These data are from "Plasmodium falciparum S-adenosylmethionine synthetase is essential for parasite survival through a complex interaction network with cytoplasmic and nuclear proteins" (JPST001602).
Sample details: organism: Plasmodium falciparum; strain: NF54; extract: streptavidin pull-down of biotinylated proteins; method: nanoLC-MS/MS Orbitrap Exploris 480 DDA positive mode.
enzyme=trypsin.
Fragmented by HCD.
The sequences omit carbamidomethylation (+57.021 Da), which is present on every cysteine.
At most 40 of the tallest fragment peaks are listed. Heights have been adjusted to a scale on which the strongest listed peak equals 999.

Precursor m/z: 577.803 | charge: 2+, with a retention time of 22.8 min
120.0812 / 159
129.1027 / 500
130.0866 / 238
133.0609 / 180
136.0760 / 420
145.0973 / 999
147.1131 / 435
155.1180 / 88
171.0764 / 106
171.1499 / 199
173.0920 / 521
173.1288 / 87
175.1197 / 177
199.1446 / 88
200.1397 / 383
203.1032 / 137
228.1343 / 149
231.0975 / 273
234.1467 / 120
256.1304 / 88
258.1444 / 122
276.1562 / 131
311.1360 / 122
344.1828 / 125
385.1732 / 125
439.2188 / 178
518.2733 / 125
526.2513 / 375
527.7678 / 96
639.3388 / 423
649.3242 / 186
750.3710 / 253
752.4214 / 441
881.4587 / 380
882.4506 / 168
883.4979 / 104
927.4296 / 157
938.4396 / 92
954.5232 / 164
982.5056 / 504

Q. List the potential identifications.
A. TATEIISYEK, probability 0.99

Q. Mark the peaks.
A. 147.1131 y1 | 276.1562 y2 | 439.2188 y3 | 526.2513 y4 | 639.3388 y5 | 752.4214 y6 | 881.4587 y7 | 982.5056 y8 | 173.0920 b2 | 129.1027 y1-H2O | 130.0866 y1-NH3 | 258.1444 y2-H2O | 518.2733 y9-H2O²⁺ | 256.1304 b3-H2O | 385.1732 b4-H2O | 145.0973 a2 | 203.1032 TE-CO internal | 231.0975 TE internal | 344.1828 TEI internal | 136.0760 immonium Y

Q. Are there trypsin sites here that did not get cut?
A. Missed cleavages: none.

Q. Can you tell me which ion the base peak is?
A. m/z: 145.0973 | Ion: a2 | Description: the first 2 residues (TA), charge 1+, minus CO

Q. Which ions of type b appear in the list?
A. b2.

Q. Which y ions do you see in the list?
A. y1, y2, y3, y4, y5, y6, y7 and y8.